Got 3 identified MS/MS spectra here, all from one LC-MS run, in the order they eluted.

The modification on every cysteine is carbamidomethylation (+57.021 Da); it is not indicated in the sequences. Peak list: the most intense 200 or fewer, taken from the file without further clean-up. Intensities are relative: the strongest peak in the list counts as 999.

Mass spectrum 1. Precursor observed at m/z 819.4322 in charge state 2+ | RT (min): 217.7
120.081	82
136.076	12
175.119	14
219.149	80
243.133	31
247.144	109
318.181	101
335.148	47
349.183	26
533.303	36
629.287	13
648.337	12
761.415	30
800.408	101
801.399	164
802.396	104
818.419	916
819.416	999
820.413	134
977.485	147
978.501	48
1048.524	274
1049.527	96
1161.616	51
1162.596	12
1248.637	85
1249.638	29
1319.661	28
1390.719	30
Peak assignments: y1 +R (175.119); y3 +SS (349.183); y5 +AL (533.303); y6 +D (648.337); y7 +L (761.415); y9 +SE (977.485); y10 +A (1048.524); y11 +I (1161.616); y12 +S (1248.637); y14 +AA (1390.719); b2 +VF (247.144); b3 +A (318.181); a2 (219.149); int. EL (243.133); Imm-F (120.081); y10 13C (1049.527); y12 13C (1249.638)
Peptide: VFAASIASELDALSSR with an M+1 precursor
How sure: 99%
Modifications: none
Chemical formula: C71H117N19O25
Calculated mass: 1635.8468 Da
Matched intensity: 32%
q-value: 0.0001
Neutral mass: 1636.850 Da (M+1 peak)
Order not fixed by the main ion series: V1-F2, S8-E9, A12-L13

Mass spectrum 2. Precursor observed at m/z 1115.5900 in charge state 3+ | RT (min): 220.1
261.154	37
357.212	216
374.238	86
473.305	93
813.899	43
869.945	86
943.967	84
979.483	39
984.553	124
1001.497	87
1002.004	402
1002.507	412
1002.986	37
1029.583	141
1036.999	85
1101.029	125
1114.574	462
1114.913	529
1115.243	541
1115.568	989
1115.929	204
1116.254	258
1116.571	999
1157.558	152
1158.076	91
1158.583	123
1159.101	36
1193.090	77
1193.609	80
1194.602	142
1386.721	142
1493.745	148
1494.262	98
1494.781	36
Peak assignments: y2 +NK (261.154); y3 +L (374.238); y4 +V (473.305); y10 (1029.583); y27++ (1493.745); b3 +KLD (357.212); b14++ (813.899); b16++ +LF (943.967); b17++ +A (979.483); b18++ +D (1036.999); b19++ +Q (1101.029); b20++ +L (1157.558); b21++ +A (1193.090); parent+++ (1114.913); parent+++ 13C (1115.243); parent+++ 13C2 (1115.568)
Peptide: KLDPN[Deamidated]LDHESPLHELFADQLASADLVVLNK with an M+2 precursor
How sure: 90%
Modifications: deamidation on N5
Chemical formula: C149H236N38O49
Calculated mass: 3341.7143 Da
Matched intensity: 47%
Neutral mass: 3343.748 Da (M+2 peak)
Order not fixed by the main ion series: K1-D3, P4-E14, L15-F16, S22-V26, N29-K30

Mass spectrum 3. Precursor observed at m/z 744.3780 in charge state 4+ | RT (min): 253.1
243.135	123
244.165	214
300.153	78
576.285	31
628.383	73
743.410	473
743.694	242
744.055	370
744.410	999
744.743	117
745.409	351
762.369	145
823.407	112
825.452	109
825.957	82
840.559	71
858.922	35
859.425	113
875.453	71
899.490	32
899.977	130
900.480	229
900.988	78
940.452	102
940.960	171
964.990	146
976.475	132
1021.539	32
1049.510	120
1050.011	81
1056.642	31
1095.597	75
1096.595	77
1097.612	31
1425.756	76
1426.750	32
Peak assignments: y13++ (823.407); y14++ +A (858.922); y15++ +Y (940.452); y17++ +FA (1049.510); b6 (576.285); b7 +W (762.369); b8 +L (875.453); y14++ 13C (859.425); y15++ 13C (940.960); y17++ 13C (1050.011)
Peptide: HQGGPVWLFAYASLIWRPECNSVER with an M+2 precursor
How sure: 90%
Modifications: only the fixed ones
Chemical formula: C136H198N38O36S
Calculated mass: 2971.4552 Da
Matched intensity: 18%
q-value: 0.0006
Neutral mass: 2973.483 Da (M+2 peak)
Order not fixed by the main ion series: H1-V6, F9-A10, S13-R25

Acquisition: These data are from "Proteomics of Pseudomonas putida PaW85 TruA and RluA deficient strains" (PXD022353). Sample: Pseudomonas putida KT2440. Recorded for this sample: strain: PaW85 (KT2440 isogenic); material: whole cells; genotype: rluA deletion; medium: M9 glucose + casamino acids; time: mid-log phase. Digestion enzyme: trypsin. Mass spectrometer: LTQ Orbitrap XL.